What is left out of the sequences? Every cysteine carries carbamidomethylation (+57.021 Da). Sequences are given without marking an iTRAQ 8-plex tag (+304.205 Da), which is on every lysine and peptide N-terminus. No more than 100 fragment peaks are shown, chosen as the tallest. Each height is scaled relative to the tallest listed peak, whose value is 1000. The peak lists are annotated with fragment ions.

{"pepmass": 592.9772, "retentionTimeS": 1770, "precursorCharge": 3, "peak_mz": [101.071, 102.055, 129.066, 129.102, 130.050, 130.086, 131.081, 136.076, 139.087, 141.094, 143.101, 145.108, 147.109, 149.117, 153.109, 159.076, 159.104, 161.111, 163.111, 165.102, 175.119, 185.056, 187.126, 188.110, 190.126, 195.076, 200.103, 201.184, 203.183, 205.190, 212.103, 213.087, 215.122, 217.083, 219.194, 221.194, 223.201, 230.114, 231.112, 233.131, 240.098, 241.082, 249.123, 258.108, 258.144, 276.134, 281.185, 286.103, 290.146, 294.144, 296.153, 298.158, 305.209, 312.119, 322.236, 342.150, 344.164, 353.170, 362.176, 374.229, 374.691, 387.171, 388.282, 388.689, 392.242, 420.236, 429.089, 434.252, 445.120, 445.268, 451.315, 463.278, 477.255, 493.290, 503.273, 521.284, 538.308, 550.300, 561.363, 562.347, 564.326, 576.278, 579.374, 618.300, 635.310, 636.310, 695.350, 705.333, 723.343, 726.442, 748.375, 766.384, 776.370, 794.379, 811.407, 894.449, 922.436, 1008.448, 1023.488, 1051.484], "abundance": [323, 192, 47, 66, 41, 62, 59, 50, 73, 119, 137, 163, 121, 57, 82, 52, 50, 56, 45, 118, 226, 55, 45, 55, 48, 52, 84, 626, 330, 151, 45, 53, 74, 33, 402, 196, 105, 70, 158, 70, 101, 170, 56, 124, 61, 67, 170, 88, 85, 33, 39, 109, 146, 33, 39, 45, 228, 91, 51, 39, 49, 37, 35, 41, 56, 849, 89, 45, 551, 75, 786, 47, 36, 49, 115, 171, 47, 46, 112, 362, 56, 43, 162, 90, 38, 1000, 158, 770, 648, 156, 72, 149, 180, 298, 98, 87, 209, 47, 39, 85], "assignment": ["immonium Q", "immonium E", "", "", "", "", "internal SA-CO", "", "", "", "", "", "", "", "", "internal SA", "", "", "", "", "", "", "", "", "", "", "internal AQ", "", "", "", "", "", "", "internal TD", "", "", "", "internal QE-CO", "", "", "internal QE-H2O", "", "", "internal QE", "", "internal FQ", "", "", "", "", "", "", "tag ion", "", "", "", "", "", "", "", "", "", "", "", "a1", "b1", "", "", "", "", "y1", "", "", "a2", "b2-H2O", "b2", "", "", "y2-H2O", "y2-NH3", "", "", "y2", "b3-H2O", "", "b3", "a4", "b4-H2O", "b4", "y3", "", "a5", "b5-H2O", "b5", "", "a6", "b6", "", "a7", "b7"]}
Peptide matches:
  DTDSAQEFQK (secure)
Formula: C62[13C]14H121N19[15N]2O27; Monoisotopic mass: 1775.9151 Da; Precursor error: -3.0 ppm; Matched intensity: 53%; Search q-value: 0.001; Precursor neutral mass: 1775.910 Da; Residues the ladder does not order: none

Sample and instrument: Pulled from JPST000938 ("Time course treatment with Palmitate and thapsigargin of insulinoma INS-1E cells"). The sample was prepared from Rattus rattus. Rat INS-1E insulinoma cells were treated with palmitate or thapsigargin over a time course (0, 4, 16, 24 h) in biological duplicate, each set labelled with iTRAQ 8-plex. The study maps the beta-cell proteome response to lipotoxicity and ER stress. Sample details: material: INS-1E insulinoma cells; strain: INS-1E. Cleavage enzyme: trypsin. Precursors were fragmented using HCD; instrument: LTQ Orbitrap Velos.